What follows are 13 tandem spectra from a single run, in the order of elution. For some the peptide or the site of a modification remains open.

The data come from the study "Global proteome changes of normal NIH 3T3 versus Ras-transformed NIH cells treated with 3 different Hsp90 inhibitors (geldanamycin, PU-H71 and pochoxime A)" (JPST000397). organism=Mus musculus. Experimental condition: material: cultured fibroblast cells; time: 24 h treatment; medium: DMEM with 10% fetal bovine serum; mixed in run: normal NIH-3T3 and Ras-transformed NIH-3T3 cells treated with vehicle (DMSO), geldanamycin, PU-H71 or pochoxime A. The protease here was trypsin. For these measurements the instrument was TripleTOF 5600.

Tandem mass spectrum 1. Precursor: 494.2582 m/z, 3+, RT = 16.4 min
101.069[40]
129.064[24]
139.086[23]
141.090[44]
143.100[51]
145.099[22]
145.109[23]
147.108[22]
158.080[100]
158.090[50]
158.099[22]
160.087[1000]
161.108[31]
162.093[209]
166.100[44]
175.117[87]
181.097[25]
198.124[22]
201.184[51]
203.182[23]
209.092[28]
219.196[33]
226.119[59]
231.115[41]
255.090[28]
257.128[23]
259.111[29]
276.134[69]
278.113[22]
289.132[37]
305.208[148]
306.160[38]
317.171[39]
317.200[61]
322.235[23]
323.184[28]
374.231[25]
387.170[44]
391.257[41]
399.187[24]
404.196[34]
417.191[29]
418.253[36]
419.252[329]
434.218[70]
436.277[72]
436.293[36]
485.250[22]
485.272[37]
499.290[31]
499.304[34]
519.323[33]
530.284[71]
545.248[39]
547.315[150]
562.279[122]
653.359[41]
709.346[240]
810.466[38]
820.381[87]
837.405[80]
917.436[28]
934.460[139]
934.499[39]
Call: (itraq8)-NQPQFQQMR (99%)
Peak labels: y1 at 175.117; y2 at 306.160; y3 at 434.218; y4 at 562.279; y5 at 709.346; y6 at 837.405; y7 at 934.460; b1 at 419.252; b2 at 547.315; y1-NH3 at 158.090; y2-NH3 at 289.132; y3-NH3 at 417.191; y4-NH3 at 545.248; y6-NH3 at 820.381; y7-NH3 at 917.436; b2-NH3 at 530.284; a1 at 391.257; a2 at 519.323; QFQ internal at 404.196

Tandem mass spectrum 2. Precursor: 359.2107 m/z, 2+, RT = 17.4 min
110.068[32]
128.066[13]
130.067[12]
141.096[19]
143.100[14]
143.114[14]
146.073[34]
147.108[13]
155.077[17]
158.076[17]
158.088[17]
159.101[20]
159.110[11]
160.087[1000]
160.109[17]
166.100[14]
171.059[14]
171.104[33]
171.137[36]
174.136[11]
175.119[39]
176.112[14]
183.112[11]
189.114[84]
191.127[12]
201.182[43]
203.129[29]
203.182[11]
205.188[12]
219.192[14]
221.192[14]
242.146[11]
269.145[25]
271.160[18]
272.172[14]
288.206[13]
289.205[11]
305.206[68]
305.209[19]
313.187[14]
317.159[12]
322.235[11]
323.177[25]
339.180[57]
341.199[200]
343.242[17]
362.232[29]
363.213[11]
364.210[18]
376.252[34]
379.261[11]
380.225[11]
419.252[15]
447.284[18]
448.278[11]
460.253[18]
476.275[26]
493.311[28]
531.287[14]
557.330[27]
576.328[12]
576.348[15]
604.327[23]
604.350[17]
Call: unidentified

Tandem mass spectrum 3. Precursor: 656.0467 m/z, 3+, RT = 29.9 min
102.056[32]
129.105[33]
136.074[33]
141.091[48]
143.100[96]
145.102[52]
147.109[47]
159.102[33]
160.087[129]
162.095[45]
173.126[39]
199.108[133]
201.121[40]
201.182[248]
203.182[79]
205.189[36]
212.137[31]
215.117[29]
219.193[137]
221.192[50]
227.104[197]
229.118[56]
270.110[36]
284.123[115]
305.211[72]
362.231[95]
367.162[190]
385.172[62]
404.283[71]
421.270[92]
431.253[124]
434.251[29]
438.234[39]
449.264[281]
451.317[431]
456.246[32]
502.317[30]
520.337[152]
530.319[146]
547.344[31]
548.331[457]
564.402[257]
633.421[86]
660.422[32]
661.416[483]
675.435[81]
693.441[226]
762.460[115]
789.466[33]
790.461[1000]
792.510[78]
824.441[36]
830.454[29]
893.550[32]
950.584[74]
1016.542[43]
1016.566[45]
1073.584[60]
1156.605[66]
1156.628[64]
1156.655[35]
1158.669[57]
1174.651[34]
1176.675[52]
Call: (itraq8)-GSVLEPEGTVEIK(itraq8) (99%)
Peak labels: y1 at 451.317; y2 at 564.402; y3 at 693.441; y4 at 792.510; y5 at 893.550; y6 at 950.584; y8 at 1176.675; b1 at 362.231; b2 at 449.264; b3 at 548.331; b4 at 661.416; b5 at 790.461; b7 at 1016.566; b8 at 1073.584; y3-H2O at 675.435; y8-H2O at 1158.669; b2-H2O at 431.253; b3-H2O at 530.319; b9-H2O at 1156.605; a2 at 421.270; a3 at 520.337; a4 at 633.421; a5 at 762.460; TV-CO internal at 173.126; EP-CO internal at 199.108; TV internal at 201.121; EP internal at 227.104; VE internal at 229.118; PEG internal at 284.123; PEGT internal at 385.172; Imm-E at 102.056; cleaved tag at 305.211

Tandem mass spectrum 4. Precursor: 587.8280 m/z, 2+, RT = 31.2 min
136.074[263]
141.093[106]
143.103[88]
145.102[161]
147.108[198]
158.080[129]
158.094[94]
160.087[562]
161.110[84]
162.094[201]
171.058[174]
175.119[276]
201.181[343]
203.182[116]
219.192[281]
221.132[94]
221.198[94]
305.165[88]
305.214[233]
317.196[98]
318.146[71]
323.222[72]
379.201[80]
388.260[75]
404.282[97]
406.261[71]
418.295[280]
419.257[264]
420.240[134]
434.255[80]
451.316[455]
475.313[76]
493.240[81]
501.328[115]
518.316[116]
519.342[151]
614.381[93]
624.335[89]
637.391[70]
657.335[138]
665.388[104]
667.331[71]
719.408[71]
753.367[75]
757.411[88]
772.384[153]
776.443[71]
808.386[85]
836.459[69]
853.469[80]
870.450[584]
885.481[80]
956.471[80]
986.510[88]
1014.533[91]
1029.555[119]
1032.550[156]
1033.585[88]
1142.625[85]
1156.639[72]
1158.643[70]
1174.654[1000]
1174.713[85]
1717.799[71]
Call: (itraq8)-NVFSTFR (90%)
Peak labels: y1 at 175.119; y5 at 657.335; b1 at 419.257; b2 at 518.316; b3 at 665.388; b5 at 853.469; y1-NH3 at 158.094; y2-NH3 at 305.165; y4-NH3 at 493.240; b5-NH3 at 836.459; a3 at 637.391; prec at 1174.654; cleaved tag at 305.214

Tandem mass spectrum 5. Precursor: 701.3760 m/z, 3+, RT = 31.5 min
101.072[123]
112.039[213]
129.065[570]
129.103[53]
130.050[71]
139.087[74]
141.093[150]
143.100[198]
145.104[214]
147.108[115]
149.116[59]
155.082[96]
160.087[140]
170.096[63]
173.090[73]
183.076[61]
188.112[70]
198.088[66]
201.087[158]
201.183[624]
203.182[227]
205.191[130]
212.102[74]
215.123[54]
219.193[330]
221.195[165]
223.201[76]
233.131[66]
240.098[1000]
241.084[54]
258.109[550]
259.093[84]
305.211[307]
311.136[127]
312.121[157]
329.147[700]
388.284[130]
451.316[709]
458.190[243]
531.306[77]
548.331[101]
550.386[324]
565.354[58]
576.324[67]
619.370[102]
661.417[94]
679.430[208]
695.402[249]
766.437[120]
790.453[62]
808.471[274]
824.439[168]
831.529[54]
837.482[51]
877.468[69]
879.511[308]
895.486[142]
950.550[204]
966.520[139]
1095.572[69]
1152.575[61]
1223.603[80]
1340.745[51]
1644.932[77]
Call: (ac)-SQAEFDK(itraq8)AAEEVK(itraq8) (99%)
Peak labels: y1 at 451.316; y2 at 550.386; y3 at 679.430; y4 at 808.471; y5 at 879.511; y6 at 950.550; y9 at 1644.932; b1 at 130.050; b2 at 258.109; b3 at 329.147; b4 at 458.190; b7 at 1152.575; b8 at 1223.603; y3-H2O at 661.417; y4-H2O at 790.453; b2-H2O at 240.098; b2-NH3 at 241.084; b3-H2O at 311.136; b3-NH3 at 312.121; AE-H2O internal at 183.076; AE internal at 201.087; EE internal at 259.093; DK(itraq8) internal at 548.331; DK(itraq8)A internal at 619.370; FDK(itraq8) internal at 695.402; FDK(itraq8)A internal at 766.437; EFDK(itraq8) internal at 824.439; Imm-Q at 101.072; cleaved tag at 305.211

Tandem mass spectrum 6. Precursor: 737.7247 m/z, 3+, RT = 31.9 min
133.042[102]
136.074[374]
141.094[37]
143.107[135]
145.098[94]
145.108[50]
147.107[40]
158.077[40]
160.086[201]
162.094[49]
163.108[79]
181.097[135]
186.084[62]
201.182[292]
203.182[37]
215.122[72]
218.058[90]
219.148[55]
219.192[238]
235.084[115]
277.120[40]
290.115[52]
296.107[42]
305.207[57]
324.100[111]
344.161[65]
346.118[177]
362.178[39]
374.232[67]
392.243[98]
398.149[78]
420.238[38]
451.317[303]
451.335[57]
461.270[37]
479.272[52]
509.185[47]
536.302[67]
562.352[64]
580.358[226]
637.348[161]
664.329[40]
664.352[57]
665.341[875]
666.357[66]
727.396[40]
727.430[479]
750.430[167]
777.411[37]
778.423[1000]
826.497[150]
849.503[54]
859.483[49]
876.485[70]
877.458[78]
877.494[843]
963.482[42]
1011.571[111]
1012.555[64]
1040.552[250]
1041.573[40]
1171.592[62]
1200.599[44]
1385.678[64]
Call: (itraq8)-SSGEIVYC(cam)GQVFEK(itraq8) (99%)
Peak labels: y1 at 451.317; y2 at 580.358; y3 at 727.430; y4 at 826.497; y6 at 1011.571; y7 at 1171.592; b1 at 392.243; b2 at 479.272; b3 at 536.302; b4 at 665.341; b5 at 778.423; b6 at 877.494; b7 at 1040.552; b8 at 1200.599; b10 at 1385.678; y2-H2O at 562.352; b2-H2O at 461.270; b6-H2O at 859.483; a4 at 637.348; a5 at 750.430; a7 at 1012.555; C(cam)G internal at 218.058; FE internal at 277.120; YC(cam)-CO internal at 296.107; YC(cam) internal at 324.100; C(cam)GQ internal at 346.118; Imm-C(cam) at 133.042; Imm-Y at 136.074

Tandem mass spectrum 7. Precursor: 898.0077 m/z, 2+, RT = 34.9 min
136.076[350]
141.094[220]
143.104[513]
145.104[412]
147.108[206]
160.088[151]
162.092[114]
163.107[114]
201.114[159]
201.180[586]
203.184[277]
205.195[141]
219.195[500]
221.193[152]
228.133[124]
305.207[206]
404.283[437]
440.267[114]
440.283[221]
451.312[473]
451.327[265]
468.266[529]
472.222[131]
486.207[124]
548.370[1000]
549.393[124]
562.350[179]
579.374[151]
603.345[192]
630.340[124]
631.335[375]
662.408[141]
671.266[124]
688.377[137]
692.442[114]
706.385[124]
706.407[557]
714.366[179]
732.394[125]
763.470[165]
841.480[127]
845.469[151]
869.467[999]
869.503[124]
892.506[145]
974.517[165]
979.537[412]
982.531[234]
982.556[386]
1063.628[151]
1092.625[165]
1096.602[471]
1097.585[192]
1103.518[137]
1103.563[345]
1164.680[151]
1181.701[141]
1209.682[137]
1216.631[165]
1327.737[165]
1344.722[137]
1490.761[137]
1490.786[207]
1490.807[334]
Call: (itraq8)-YYTLEEIQK(itraq8) (99%)
Peak labels: y1 at 451.312; y2 at 579.374; y6 at 1063.628; y7 at 1164.680; y8 at 1327.737; b2 at 631.335; b3 at 732.394; b4 at 845.469; b5 at 974.517; b6 at 1103.563; b7 at 1216.631; b8 at 1344.722; y2-NH3 at 562.350; b3-H2O at 714.366; a1 at 440.283; a2 at 603.345; Imm-Y at 136.076

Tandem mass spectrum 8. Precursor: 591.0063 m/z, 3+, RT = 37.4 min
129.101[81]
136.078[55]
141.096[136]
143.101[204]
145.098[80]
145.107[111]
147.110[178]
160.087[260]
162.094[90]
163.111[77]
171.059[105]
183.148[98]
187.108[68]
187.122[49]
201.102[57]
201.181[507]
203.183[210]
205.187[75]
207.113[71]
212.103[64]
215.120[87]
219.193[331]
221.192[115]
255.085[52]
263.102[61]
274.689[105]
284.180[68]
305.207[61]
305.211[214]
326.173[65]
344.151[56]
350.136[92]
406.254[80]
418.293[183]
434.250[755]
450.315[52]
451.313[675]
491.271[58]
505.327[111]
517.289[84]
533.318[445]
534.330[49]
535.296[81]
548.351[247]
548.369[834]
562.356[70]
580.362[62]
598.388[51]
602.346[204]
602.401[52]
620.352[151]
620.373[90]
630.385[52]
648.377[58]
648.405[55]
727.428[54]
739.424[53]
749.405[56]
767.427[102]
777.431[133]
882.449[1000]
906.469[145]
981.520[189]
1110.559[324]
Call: (itraq8)-EVSFDVELPK(itraq8) (99%)
Peak labels: y1 at 451.313; y2 at 548.369; y2 2+ at 274.689; b1 at 434.250; b2 at 533.318; b3 at 620.352; b4 at 767.427; b5 at 882.449; b6 at 981.520; b7 at 1110.559; b3-H2O at 602.346; b4-H2O at 749.405; a1 at 406.254; a2 at 505.327; a4 at 739.424; VS internal at 187.108; FD internal at 263.102; SFD internal at 350.136; cleaved tag at 305.211

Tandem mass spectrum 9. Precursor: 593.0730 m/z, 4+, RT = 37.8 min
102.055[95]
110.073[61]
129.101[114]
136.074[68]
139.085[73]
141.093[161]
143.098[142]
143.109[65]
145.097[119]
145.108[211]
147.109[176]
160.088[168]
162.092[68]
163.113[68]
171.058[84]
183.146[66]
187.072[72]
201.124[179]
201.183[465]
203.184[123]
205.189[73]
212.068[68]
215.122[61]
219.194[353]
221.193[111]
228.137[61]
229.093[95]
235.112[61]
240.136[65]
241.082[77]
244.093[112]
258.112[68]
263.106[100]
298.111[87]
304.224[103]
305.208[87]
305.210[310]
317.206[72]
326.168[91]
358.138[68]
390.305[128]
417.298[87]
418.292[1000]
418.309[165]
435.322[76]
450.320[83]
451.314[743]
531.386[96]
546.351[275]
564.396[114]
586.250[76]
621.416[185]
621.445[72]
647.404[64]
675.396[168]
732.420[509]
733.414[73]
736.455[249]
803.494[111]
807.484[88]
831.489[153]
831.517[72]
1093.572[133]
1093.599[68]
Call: (itraq8)-IQEGVFDINNEANGIK(itraq8) (99%)
Peak labels: y1 at 451.314; y2 at 564.396; y3 at 621.416; b1 at 418.292; b2 at 546.351; b3 at 675.396; b4 at 732.420; b5 at 831.489; b7 at 1093.572; a3 at 647.404; Imm-E at 102.055; cleaved tag at 305.210

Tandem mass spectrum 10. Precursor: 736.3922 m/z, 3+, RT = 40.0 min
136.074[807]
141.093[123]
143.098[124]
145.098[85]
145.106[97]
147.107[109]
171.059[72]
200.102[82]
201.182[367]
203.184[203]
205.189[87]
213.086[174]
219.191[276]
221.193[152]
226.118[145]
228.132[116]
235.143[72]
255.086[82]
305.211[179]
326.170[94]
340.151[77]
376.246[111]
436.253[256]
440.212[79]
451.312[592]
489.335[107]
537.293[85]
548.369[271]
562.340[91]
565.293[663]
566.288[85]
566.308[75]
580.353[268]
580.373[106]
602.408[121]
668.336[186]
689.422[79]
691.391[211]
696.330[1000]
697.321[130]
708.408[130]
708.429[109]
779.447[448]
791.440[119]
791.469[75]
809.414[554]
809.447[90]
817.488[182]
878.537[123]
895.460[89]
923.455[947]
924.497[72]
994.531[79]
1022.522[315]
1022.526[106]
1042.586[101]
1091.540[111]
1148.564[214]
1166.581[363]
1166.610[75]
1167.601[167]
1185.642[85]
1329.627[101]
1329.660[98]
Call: (itraq8)-MEMINVSGYVAQEK(itraq8) (99%)
Peak labels: y1 at 451.312; y2 at 580.353; y3 at 708.429; y4 at 779.447; y5 at 878.537; y8 at 1185.642; b1 at 436.253; b2 at 565.293; b3 at 696.330; b4 at 809.414; b5 at 923.455; b6 at 1022.526; b8 at 1166.581; b9 at 1329.660; y2-H2O at 562.340; y3-NH3 at 691.391; b7-H2O at 1091.540; b8-H2O at 1148.564; a2 at 537.293; a3 at 668.336; a5 at 895.460; a6 at 994.531; AQ internal at 200.102; IN internal at 228.132; Imm-Y at 136.074; cleaved tag at 305.211

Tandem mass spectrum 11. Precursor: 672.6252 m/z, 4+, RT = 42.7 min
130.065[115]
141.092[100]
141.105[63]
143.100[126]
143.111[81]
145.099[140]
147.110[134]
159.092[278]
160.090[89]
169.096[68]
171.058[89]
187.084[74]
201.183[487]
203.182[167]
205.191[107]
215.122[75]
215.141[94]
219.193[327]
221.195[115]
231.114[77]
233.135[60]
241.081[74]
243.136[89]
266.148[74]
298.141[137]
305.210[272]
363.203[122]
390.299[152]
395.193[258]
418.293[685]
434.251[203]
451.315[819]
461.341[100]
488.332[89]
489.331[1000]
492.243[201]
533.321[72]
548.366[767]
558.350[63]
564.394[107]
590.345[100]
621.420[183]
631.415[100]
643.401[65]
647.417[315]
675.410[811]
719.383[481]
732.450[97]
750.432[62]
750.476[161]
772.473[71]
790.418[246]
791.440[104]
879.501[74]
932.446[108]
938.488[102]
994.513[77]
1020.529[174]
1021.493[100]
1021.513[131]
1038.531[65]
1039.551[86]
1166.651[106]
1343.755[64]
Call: (itraq8)-IAWPPPAELGGSGSALEEGIK(itraq8) (99%)
Peak labels: y1 at 451.315; y2 at 564.394; y3 at 621.420; y5 at 879.501; b1 at 418.293; b2 at 489.331; b3 at 675.410; b4 at 772.473; b8 at 1166.651; y4-H2O at 732.450; a1 at 390.299; a2 at 461.341; a3 at 647.417; PA internal at 169.096; PPA internal at 266.148; PAE internal at 298.141; PPPA internal at 363.203; PPAE internal at 395.193; PPPAE internal at 492.243; Imm-W at 159.092; cleaved tag at 305.210

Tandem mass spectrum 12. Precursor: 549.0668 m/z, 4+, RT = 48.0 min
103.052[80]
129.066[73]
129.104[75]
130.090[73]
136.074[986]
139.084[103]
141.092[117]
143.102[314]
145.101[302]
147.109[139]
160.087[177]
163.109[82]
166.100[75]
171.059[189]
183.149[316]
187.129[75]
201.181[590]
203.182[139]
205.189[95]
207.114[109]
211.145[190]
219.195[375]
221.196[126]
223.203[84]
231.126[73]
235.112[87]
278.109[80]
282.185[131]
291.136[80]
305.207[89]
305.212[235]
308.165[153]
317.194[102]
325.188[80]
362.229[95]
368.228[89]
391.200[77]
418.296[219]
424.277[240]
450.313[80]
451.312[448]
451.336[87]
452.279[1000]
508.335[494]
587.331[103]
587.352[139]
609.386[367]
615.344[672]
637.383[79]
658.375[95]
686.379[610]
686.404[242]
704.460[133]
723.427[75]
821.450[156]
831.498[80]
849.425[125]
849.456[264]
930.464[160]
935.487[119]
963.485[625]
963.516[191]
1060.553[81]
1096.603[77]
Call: (itraq8)-FYAYNPLAGGLLTGK(itraq8) (99%)
Peak labels: y1 at 451.312; y2 at 508.335; y3 at 609.386; b1 at 452.279; b2 at 615.344; b3 at 686.379; b4 at 849.456; b5 at 963.485; b6 at 1060.553; y4-H2O at 704.460; a2 at 587.352; a3 at 658.375; a4 at 821.450; a5 at 935.487; AG internal at 129.066; PL-CO internal at 183.149; PL internal at 211.145; NPL internal at 325.188; Imm-Y at 136.074; cleaved tag at 305.212

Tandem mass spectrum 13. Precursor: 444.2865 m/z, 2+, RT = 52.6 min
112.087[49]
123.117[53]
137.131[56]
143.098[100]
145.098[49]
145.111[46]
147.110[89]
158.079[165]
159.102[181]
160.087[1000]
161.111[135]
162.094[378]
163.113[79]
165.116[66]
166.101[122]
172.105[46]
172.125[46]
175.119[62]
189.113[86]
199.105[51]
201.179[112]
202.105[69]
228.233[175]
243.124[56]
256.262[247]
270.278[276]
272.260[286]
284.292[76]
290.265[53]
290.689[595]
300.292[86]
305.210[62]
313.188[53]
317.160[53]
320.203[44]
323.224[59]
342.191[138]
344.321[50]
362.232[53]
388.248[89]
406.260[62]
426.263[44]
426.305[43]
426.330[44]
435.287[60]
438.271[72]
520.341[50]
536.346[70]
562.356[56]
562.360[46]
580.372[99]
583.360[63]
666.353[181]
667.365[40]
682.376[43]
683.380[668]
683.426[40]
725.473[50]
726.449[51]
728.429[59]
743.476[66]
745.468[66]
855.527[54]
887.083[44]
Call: no peptide assigned